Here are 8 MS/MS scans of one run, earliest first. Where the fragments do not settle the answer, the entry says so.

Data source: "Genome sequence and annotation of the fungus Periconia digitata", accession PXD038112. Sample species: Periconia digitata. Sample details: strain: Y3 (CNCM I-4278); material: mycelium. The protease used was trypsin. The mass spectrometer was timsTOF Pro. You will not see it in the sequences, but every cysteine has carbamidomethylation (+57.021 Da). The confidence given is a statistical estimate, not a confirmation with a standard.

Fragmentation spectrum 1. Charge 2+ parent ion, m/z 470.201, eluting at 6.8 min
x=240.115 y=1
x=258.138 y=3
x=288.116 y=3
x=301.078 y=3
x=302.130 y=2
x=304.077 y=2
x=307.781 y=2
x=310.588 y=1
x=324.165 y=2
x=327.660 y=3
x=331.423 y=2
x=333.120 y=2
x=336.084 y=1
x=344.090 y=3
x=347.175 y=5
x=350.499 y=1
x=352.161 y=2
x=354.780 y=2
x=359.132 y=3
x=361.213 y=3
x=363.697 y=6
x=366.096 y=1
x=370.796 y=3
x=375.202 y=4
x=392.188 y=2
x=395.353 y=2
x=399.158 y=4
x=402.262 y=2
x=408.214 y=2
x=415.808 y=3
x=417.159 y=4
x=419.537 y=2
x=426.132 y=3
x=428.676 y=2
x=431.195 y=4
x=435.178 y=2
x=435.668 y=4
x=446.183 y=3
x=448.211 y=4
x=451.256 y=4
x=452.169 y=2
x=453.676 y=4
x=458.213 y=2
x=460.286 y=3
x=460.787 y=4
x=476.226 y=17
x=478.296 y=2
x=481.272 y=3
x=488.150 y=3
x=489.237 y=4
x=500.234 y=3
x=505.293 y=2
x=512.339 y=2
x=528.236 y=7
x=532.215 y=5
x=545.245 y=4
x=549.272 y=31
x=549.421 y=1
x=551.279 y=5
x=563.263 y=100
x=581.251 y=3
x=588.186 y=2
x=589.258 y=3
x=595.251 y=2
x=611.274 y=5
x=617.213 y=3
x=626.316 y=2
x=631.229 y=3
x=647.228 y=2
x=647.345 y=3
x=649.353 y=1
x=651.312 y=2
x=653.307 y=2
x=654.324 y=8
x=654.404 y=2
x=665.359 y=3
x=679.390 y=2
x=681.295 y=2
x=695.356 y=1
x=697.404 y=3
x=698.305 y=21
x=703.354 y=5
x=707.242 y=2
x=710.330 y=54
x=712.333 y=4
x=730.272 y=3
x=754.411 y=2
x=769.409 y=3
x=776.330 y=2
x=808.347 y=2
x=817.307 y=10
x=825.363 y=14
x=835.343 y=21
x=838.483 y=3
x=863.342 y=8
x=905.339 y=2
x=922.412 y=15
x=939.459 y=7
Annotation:
476.226	y(4)
563.263	y(5)
710.330	y(6)
825.363	y(7)
808.347	y(7)-17
359.132	b(3)-18
647.228	b(6)-17
417.159	int. SEAE
Best hit: NDFSEAEK
Posterior probability: 0.45
Runners-up: another sequence or form 0.55

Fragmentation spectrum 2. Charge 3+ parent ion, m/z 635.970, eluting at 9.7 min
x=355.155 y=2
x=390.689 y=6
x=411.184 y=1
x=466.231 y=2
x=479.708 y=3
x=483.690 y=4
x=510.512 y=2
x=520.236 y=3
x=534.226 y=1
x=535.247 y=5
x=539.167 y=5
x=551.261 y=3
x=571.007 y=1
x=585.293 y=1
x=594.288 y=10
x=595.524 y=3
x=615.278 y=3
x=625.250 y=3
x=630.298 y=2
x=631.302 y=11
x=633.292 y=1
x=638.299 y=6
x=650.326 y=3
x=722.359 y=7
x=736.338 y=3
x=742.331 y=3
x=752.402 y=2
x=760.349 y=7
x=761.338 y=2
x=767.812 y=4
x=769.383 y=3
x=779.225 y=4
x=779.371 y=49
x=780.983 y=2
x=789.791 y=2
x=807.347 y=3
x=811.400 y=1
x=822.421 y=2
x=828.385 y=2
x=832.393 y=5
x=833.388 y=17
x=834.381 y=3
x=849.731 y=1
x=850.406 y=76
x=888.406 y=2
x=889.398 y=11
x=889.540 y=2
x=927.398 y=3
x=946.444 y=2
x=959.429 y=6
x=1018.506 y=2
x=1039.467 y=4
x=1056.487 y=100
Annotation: -
Best hit: unidentified

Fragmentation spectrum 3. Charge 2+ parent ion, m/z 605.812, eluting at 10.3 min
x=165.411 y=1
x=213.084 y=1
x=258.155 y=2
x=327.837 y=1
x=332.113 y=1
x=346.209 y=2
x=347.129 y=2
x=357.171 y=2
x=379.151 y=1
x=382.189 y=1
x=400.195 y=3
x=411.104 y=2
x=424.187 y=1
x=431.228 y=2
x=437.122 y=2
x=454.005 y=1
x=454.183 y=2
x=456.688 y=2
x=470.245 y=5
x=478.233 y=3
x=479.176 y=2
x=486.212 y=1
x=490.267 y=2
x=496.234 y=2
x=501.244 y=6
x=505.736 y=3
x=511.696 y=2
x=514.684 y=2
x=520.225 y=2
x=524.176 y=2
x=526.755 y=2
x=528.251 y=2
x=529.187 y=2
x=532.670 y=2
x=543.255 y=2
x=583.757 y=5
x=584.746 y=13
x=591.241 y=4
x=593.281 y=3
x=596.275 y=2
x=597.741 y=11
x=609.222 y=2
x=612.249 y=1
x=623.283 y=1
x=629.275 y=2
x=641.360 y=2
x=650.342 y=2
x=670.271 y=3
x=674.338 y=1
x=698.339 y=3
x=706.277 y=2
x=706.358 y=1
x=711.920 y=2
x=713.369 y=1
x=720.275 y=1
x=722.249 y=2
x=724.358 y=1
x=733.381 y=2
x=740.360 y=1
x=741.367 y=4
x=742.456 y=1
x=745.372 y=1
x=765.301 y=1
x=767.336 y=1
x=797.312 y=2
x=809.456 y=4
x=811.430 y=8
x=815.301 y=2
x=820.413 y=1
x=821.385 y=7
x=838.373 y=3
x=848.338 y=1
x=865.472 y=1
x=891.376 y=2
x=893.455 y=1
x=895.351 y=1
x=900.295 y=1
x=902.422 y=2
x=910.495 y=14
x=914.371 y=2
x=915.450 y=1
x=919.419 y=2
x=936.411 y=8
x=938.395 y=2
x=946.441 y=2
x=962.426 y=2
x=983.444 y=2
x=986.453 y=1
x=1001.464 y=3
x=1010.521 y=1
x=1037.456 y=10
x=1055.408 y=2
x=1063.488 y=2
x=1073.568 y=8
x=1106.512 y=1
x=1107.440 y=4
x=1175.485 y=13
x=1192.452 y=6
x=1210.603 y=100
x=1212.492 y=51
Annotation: -
Best hit: unknown

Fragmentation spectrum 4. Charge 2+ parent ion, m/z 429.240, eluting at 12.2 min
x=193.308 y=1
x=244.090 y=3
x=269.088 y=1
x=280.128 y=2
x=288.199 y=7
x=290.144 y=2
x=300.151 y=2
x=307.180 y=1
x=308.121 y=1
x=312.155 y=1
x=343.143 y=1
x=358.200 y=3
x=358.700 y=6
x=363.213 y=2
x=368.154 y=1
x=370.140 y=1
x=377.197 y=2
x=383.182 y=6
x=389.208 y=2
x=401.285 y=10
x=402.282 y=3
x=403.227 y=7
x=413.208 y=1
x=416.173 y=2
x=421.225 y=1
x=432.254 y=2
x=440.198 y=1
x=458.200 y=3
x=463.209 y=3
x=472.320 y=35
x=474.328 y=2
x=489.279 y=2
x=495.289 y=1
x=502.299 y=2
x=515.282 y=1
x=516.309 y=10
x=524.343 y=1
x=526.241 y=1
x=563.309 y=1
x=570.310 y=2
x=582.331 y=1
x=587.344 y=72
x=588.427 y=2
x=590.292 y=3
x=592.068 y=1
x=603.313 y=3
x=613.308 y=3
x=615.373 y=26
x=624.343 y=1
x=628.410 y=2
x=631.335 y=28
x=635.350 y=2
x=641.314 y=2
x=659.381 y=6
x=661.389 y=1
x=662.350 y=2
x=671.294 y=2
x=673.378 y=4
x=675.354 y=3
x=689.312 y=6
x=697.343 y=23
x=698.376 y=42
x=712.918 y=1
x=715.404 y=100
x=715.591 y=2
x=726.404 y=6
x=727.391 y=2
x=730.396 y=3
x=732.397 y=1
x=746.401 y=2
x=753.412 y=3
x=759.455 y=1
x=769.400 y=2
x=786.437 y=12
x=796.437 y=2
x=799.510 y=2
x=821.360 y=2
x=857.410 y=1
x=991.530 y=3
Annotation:
288.199	y(2)
401.285	y(3)
472.320	y(4)
587.344	y(5)
715.404	y(6)
358.200	y(6)(2+)
786.437	y(7)
570.310	y(5)-17
698.376	y(6)-17
368.154	b(4)-18
244.090	int. QD
300.151	int. DAI
Best hit: AAQDAIIR
Posterior probability: 0.98
Runners-up: nothing close
Formula: C36H64N12O12 | Monoisotopic mass: 856.4767 Da

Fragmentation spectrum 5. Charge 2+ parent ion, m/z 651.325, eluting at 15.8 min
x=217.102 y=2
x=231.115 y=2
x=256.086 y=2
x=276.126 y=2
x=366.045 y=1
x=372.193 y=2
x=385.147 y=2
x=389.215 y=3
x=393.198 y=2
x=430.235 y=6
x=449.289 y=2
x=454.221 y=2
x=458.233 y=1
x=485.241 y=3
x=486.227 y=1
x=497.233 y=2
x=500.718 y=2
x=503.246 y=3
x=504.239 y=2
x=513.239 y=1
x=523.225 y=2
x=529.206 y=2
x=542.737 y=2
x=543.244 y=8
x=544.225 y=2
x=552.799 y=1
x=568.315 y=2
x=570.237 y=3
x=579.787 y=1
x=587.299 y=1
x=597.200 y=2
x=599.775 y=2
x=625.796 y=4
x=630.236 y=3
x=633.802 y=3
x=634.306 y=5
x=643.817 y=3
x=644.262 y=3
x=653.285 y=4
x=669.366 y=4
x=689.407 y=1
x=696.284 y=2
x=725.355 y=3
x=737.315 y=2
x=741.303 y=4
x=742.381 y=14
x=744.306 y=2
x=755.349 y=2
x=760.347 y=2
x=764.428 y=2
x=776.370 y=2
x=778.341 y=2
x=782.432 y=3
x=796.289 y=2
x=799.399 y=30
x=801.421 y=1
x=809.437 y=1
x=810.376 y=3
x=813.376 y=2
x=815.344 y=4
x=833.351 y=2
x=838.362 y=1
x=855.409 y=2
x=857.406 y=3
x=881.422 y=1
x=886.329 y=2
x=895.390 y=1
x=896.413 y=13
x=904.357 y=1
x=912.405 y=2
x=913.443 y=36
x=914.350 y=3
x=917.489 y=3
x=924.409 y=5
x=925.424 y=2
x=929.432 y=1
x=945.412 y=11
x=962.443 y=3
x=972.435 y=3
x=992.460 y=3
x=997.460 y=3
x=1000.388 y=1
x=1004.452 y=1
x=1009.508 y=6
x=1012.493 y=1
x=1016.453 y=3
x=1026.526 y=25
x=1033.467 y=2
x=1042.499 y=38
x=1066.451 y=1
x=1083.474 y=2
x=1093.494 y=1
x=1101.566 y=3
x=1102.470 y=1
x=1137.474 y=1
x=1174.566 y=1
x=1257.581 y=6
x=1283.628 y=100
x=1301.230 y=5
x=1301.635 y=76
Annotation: -
Best hit: none found

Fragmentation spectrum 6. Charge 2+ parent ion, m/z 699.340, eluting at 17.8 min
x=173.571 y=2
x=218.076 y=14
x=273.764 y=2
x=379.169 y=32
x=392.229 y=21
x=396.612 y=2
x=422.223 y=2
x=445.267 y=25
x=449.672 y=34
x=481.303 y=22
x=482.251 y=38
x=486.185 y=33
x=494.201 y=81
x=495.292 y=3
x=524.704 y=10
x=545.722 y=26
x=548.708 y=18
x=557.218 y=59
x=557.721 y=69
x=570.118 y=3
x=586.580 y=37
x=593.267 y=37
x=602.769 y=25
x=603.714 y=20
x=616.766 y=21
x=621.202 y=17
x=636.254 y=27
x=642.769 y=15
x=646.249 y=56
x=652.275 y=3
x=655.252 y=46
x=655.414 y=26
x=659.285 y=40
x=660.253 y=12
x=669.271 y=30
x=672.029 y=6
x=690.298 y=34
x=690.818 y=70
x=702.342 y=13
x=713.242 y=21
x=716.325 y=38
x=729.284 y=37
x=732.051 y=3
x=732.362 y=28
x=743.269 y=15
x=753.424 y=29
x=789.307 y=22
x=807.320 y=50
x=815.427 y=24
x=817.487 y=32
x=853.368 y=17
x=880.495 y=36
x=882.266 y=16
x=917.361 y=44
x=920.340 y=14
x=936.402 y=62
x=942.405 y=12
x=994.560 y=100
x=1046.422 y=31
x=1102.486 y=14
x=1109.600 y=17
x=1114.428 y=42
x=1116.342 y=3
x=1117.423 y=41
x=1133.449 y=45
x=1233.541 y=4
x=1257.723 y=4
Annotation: -
Best hit: unidentified

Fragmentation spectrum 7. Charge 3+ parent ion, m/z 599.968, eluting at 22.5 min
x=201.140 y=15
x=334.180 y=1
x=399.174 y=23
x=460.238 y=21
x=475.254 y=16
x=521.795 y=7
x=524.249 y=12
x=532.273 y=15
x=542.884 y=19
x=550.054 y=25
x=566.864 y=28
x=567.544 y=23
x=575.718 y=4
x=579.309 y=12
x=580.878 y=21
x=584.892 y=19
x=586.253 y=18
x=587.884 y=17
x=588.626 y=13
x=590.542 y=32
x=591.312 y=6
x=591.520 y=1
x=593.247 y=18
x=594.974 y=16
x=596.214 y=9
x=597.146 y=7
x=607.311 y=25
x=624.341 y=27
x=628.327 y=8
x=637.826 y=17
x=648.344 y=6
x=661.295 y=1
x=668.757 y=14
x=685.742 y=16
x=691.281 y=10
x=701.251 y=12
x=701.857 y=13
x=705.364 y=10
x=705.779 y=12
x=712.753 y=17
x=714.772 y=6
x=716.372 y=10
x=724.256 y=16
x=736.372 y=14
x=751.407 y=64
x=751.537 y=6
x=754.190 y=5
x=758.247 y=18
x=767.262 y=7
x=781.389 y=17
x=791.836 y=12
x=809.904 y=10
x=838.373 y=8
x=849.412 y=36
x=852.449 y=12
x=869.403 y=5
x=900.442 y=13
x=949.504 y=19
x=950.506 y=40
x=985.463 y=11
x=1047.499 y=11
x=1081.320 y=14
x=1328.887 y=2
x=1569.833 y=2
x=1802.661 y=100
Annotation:
751.407	y(6)
852.449	y(7)
949.504	y(8)
475.254	y(8)(2+)
532.273	y(9)(2+)
781.389	y(14)(2+)
607.311	b(6)
849.412	b(8)
1047.499	b(10)
524.249	b(10)(2+)
701.857	y(12)-17(2+)
628.327	int. PTQSTL
Best hit: VHAAIDQNPTQSTLFR
Posterior probability: 0.80
Runners-up: another sequence or form 0.20

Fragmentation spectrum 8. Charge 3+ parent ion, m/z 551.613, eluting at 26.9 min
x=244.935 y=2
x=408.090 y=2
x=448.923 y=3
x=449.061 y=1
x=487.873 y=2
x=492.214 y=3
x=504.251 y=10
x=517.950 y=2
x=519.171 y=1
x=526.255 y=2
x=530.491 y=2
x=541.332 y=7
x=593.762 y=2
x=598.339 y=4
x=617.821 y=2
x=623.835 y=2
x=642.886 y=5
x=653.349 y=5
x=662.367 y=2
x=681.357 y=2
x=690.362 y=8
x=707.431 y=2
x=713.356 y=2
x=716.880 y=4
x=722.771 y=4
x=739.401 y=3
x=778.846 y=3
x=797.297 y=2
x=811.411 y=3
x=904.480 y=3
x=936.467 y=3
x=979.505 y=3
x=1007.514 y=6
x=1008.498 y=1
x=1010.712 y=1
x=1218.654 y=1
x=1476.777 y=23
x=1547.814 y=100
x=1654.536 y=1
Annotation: -
Best hit: unidentified